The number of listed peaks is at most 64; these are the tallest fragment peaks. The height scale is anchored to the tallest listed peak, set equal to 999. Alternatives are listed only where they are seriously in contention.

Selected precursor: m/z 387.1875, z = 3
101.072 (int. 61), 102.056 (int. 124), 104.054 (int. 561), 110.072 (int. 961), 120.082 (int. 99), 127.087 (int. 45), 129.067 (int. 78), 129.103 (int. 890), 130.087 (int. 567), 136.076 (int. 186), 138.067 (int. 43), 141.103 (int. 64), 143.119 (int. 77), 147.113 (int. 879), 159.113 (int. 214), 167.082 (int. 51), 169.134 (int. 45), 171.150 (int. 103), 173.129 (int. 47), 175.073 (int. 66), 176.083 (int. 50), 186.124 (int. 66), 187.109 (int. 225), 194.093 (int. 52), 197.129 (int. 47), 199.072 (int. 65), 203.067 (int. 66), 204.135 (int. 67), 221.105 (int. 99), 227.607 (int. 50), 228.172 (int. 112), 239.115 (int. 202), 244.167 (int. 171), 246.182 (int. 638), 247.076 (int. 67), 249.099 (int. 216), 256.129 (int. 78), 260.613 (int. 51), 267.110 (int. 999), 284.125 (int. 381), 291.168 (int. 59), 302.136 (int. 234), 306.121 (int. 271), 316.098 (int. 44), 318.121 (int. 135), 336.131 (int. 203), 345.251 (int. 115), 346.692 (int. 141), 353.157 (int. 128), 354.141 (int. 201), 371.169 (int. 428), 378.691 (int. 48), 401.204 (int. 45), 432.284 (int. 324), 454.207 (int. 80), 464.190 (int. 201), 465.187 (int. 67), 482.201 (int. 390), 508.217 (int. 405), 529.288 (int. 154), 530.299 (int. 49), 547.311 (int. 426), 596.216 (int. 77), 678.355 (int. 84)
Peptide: HESQMDSVVK
Match probability: 99%
Modifications: none
Calculated mass: 1158.5339 Da
Bond coverage: 8 of 9
Precursor neutral mass: 1158.541 Da
Fragment matches:
147.113 → y1
246.182 → y2
345.251 → y3
173.129 → y3^2
432.284 → y4
547.311 → y5
678.355 → y6
267.110 → b2
354.141 → b3
482.201 → b4
129.103 → y1-18
130.087 → y1-17
228.172 → y2-18
249.099 → b2-18
336.131 → b3-18
464.190 → b4-18
596.216 → b5-17
239.115 → a2
454.207 → a4
159.113 → int(SV-28)
175.073 → int(DS-28)
187.109 → int(SV)
203.067 → int(DS)
247.076 → int(MD)
284.125 → int(DSV-18)
302.136 → int(DSV)
401.204 → int(DSVV)
101.072 → imm. Q
102.056 → imm. E
104.054 → imm. M
110.072 → imm. H

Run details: Sample source (organism): Homo sapiens. Sample details: method: Q Exactive, LC-MS/MS. Digested with trypsin. Fragmentation was carried out by HCD.